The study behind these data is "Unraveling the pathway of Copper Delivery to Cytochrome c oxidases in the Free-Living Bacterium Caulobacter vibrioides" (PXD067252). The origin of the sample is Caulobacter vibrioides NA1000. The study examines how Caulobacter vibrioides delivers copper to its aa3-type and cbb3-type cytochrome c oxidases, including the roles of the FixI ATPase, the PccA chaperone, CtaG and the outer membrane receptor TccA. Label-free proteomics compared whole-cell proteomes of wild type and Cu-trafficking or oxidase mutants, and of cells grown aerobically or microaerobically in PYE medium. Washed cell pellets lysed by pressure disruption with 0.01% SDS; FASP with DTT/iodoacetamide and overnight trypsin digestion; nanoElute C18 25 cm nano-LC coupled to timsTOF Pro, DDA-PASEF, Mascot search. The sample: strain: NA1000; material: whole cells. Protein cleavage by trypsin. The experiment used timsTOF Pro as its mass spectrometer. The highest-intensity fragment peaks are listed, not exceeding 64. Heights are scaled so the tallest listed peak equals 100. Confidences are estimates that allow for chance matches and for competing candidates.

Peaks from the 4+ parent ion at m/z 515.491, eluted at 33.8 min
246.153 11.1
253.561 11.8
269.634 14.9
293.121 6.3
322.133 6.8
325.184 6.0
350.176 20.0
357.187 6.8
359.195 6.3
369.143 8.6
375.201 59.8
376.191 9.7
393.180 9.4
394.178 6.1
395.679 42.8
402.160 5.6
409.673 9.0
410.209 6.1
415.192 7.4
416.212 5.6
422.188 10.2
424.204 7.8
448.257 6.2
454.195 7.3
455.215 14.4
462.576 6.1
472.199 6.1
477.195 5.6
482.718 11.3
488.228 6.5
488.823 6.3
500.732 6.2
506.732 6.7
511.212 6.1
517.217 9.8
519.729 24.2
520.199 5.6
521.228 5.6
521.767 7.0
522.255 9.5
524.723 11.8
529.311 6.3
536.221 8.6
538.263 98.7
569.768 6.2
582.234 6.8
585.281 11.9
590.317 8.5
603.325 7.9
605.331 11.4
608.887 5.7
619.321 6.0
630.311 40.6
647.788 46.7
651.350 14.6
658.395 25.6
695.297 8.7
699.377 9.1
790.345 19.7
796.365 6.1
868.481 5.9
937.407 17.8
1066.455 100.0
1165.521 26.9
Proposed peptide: GGQHHIC[+57.0215]FEVENIYEAR (0.99)
Modifications: carbamidomethylation on C7; Matched intensity: 57%; Species: Caulobacter vibrioides; Measured neutral mass: 2057.935 Da; Residues the ladder does not order: G1-H5, A16-R17
Interpreted peaks: 246.153 is y2 | 269.634 is y4^2 | 357.187 is y3-18 | 375.201 is y3 | 395.679 is b7^2 | 517.217 is b5 | 521.228 is y4-17 | 524.723 is b9-18^2 | 536.221 is internal C[+57.0215]FEV | 538.263 is y4 | 630.311 is b6 | 647.788 is b11^2 | 651.350 is y5 | 790.345 is b7 | 937.407 is b8 | 1066.455 is b9 | 1165.521 is b10